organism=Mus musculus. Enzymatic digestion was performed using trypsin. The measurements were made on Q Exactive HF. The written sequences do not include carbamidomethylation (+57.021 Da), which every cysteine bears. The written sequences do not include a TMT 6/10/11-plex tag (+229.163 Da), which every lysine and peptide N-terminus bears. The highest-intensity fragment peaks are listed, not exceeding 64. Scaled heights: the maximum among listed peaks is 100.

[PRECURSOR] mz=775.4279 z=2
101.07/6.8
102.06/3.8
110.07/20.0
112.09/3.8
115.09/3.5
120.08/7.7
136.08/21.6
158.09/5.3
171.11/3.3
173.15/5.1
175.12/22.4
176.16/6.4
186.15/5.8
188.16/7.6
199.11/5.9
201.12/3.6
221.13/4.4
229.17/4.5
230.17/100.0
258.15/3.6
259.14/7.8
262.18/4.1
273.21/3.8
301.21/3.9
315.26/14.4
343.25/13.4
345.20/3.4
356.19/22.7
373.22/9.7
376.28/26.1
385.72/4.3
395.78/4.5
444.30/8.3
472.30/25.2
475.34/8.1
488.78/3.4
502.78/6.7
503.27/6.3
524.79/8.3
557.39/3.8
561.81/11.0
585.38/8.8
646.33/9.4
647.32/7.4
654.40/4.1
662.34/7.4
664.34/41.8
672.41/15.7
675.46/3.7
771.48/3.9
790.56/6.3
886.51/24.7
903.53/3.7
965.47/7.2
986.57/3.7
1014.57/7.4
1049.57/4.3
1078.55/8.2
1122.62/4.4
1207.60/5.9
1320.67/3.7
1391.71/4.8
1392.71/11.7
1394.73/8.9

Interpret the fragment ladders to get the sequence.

A neutral mass of 1548.841 Da follows from the precursor at m/z 775.4279 with charge 2+.

In the y series, reading runs from the C-terminus and begins at water plus a proton (19.018):
y1 175.12: +156.10 = R
y3 373.22: +198.10 = perhaps P + T (order unknown)
y5 664.34: +291.12 = perhaps Q + Y (order unknown)
y(n) 965.47: +301.13 = a gap that this step does not resolve
y(n) 1078.55: +113.08 = L/I
y(n) 1207.60: +129.05 = E
From the final y ion to the full peptide (MH+): 342.25 = L/I with the terminal +229.16

From a start of one proton (1.007), the b ions read from the N-terminal end:
b1 343.25: +342.24 = L/I with the terminal +229.16
b2 472.30: +129.05 = E
b3 585.38: +113.08 = L/I
b4 672.41: +87.03 = S
b5 771.48: +99.07 = V
b6 886.51: +115.03 = D
b7 1014.57: +128.06 = Q

Across the two ladders, b 1014.57 to the complement of y 373.22: 163.07 = Y

Reading, N- to C-terminus: LELSVDQY<198.10>R (unresolved stretches are given as masses). Mass does not tell L from I, so L stands for either.

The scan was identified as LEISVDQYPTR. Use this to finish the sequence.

PT accounts for the 198.10 gap (calc. 198.100).
Whole peptide: calculated 1548.835 Da, measured 1548.841.

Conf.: 0.99
Labelled peaks: 175.12 y1, 373.22 y3, 664.34 y5, 965.47 y8, 1078.55 y9, 1207.60 y10, 343.25 b1, 472.30 b2, 585.38 b3, 672.41 b4, 771.48 b5, 886.51 b6, 1014.57 b7, 158.09 y1-NH3, 259.14 y2-NH3, 356.19 y3-NH3, 646.33 y5-H2O, 647.32 y5-NH3, 654.40 b4-H2O, 315.26 a1, 444.30 a2, 557.39 a3, 986.57 a7, 171.11 internal-PT-CO, 199.11 internal-PT, 201.12 internal-IS, 101.07 immonium Q, 102.06 immonium E, 112.09 immonium R-NH3, 136.08 immonium Y, 230.17 intact tag